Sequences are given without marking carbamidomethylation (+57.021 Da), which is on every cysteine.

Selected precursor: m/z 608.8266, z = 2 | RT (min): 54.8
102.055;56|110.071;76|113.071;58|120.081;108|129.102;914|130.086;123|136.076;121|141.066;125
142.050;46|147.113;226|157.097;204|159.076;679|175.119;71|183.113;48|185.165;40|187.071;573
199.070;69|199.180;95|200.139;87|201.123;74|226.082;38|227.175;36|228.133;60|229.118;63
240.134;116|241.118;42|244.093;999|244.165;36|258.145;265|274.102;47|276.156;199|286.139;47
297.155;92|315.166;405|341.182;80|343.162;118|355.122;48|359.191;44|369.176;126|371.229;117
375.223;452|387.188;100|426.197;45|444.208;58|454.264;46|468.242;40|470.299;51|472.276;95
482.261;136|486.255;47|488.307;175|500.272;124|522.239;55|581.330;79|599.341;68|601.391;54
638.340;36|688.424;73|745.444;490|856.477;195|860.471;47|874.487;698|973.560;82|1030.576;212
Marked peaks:
  147.113 y1+
  276.156 y2+
  375.223 y3+
  488.307 y4+
  601.391 y5+
  688.424 y6+
  745.444 y7+
  874.487 y8+
  973.560 y9+
  1030.576 y10+
  187.071 b2+
  244.093 b3+
  343.162 b4+
  129.102 y1-H2O+
  130.086 y1-NH3+
  258.145 y2-H2O+
  470.299 y4-H2O+
  856.477 y8-H2O+
  226.082 b3-H2O+
  159.076 a2+
  315.166 a4+
  157.097 GV internal
  183.113 SL-H2O internal
  199.180 LI-CO internal
  201.123 SL internal
  227.175 LI internal
  228.133 AGV internal
  229.118 VE internal
  274.102 EGS internal
  286.139 GVE internal
  371.229 GSLI internal
  387.188 EGSL internal
  102.055 imm(E)
Match: N(+0.98)AGVEGSLIVEK
Probability: 0.98
Monoisotopic mass: 1215.6347 Da
Protein match: 60 kDa heat shock protein, mitochondrial (HSPD1, P10809)
Location: 482-493
Residues whose order the peaks leave open: N1-A2

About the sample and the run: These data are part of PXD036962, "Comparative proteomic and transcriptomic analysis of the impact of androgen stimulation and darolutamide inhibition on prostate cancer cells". The analysed material came from Homo sapiens. Experimental condition: strain: VCaP; material: prostate cancer cell line. Cleavage enzyme: trypsin. Mass spectrometer Q Exactive Plus, fragmentation HCD.